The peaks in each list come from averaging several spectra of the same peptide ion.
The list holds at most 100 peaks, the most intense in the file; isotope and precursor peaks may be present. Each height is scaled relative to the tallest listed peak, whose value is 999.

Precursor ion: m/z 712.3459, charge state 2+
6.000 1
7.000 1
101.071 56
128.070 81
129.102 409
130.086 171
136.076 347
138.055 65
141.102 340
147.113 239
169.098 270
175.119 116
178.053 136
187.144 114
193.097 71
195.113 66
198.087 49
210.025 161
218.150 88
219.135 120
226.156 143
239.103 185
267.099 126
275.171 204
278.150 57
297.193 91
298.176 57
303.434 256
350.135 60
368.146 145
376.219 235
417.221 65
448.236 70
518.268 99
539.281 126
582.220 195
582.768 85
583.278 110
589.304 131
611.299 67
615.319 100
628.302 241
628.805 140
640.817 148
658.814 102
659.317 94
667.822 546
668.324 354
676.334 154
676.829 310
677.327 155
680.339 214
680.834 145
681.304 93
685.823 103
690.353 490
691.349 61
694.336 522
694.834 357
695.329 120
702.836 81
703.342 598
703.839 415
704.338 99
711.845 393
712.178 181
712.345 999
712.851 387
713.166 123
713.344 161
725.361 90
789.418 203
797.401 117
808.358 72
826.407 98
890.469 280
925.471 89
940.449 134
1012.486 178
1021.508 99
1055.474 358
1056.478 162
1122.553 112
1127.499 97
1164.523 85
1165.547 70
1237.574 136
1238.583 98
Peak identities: 175.119: y(1) +R | 417.221: y(4) +GNA | 518.268: y(5) +T | 589.304: y(6) +A | 690.353: y(7) +T | 789.418: y(8) +V | 890.469: y(9) +T | 1021.508: y(10) +M | 1122.553: y(11) +T | 676.829: y(13)^2 +TE | 667.822: y(13)-18^2 | 703.342: parent-18^2 | 712.345: parent^2 | 668.324: y(13)-18^2+i | 677.327: y(13)^2+i | 691.349: y(7)+i | 703.839: parent-18^2+i | 704.338: parent-18^2+2i | 712.851: parent^2+i | 713.344: parent^2+2i
Call: ATETMTVTATGNAR
Confidence in the match: 99%
Other possibilities: nothing close
Mods: none | Formula: C56H98N18O23S | Cleavages seen: 10 of 13 | Stretches of unproven order: T2-E3, G11-A13

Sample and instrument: Species sampled: Escherichia coli. Fragmentation mode: HCD.